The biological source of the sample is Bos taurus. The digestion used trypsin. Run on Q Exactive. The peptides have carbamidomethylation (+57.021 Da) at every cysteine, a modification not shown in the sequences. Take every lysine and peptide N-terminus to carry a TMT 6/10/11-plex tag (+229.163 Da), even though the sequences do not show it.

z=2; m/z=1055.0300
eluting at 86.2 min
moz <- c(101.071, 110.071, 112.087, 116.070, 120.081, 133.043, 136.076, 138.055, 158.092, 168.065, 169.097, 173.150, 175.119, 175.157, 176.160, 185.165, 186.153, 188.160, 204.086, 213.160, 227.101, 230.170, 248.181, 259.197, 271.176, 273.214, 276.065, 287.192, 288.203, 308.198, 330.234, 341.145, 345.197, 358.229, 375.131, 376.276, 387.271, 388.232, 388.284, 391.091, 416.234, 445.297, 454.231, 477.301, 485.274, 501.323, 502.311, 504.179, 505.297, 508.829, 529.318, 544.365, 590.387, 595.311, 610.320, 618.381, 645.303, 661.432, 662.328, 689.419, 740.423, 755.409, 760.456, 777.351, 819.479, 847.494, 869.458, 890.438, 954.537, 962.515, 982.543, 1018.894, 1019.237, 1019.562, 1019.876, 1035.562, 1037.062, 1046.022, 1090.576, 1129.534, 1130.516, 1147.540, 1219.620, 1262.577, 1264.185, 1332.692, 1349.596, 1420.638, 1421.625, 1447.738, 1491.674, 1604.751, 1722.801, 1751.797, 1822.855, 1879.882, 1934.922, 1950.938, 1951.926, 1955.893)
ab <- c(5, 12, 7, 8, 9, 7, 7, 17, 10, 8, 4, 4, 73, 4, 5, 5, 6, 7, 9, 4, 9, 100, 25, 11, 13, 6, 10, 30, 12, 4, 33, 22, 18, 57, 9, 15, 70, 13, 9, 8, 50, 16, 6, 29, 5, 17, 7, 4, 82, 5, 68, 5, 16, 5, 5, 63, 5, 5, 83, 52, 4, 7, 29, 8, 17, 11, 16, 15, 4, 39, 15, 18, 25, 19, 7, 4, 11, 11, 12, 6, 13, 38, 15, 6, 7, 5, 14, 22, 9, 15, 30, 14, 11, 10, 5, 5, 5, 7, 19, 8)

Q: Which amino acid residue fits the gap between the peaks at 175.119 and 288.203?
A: A gap of 113.084 fits leucine or isoleucine (L/I), residue mass 113.084.

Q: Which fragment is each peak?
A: {"intact tag": 230.170, "y5": 662.328, "b3": 505.297, "y1": 175.119, "y3": 387.271, "b4": 618.381, "b2": 358.229, "b5": 689.419, "b8": 962.515, "y9": 1147.540, "a2": 330.234, "b1": 287.192, "y13": 1491.674, "b6": 760.456, "a3": 477.301, "y12": 1420.638, "a4": 590.387, "b12": 1447.738, "b10": 1219.620, "y7": 890.438, "y14": 1604.751, "y11": 1349.596, "y9-17": 1130.516, "y2-17": 271.176, "b9": 1090.576, "y2": 288.203, "a1": 259.197, "precursor-18^2": 1046.022, "b7": 847.494, "b14": 1722.801, "internal DC": 276.065, "y1-17": 158.092, "internal CDV": 375.131, "immonium F": 120.081, "y6": 777.351, "internal DCD": 391.091, "immonium C(cam)": 133.043, "immonium R-17": 112.087, "y10": 1262.577, "y9-18": 1129.534, "y4-17": 485.274, "b11": 1332.692, "y16": 1822.855, "y5-17": 645.303, "internal VL-28": 185.165, "immonium Q": 101.071, "b16": 1934.922, "internal LDCD": 504.179, "internal VL": 213.160}

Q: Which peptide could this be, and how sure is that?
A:
1) GAFLAASDQELDCDVLR - very strong

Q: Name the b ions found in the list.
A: b1, b2, b3, b4, b5, b6, b7, b8, b9, b10, b11, b12, b14 and b16.

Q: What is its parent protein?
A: Serpin family D member 1 (SERPIND1, F6R4P6), residues 397 to 413.

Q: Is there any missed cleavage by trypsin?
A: Zero missed sites.

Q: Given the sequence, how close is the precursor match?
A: Since the calculated m/z is 1055.0278, the error works out to +2.1 ppm.